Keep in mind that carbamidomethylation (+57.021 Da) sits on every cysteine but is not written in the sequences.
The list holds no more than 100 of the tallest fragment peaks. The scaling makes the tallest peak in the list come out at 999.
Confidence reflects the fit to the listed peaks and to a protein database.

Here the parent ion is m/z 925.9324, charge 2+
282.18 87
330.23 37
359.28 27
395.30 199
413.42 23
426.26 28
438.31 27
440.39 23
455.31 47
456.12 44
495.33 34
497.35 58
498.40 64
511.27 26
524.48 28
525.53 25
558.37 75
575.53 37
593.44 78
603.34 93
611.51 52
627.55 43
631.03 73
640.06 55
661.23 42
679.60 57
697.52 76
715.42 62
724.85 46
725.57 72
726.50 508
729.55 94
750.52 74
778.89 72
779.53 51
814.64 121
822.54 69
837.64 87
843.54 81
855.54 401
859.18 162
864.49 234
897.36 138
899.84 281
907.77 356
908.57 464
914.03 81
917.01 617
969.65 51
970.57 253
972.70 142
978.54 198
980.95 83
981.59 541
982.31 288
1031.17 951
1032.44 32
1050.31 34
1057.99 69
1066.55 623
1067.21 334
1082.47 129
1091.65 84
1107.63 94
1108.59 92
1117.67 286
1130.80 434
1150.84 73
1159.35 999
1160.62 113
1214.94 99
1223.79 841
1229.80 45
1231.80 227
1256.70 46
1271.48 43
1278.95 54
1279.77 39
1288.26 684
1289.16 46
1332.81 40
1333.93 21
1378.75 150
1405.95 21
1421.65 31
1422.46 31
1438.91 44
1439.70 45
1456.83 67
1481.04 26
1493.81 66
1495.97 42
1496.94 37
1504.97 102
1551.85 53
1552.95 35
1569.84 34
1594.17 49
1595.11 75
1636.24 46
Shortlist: {"QQTDFNFDEPAYLPR[Label:13C(6)15N(4)]": 0.99}
Modifications: a heavy SILAC label on R15
Elemental formula: C77[13C]6H117N17[15N]4O27
Matched intensity: 26%
Bond coverage: 10 of 14
Organism: Staphylococcus aureus
Observed mass: 1849.850 Da
Residues whose order the peaks leave open: Q1-T3, P10-A11, P14-R15
Peak identities: [(282.18, "y(2)"), (330.23, "a(3)"), (395.30, "y(3)"), (455.31, "b(4)-H2O"), (558.37, "y(4)"), (603.34, "b(5)-NH3"), (611.51, "y(5)-H2O"), (726.50, "y(6)"), (855.54, "y(7)"), (864.49, "b(7)-NH3"), (917.01, "precursor-H2O(2+)"), (970.57, "y(8)"), (978.54, "b(8)-H2O"), (1107.63, "b(9)-H2O"), (1117.67, "y(9)"), (1231.80, "y(10)"), (1378.75, "y(11)"), (1439.70, "b(12)-NH3"), (1493.81, "y(12)"), (1551.85, "b(13)-H2O"), (1552.95, "b(13)-H2O isotope"), (1569.84, "b(13)")]

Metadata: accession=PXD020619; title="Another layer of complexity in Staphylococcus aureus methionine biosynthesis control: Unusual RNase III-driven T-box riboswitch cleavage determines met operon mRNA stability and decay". Taxonomy: Staphylococcus aureus subsp. aureus str. Newman. Conditions of this sample: strain: Newman; material: cells; medium: chemically defined medium without methionine; treatment: methionine addition after methionine deprivation; dose: 10 mM methionine. Proteolysis: trypsin. The fragment scans are low resolution (about ±0.5 m/z).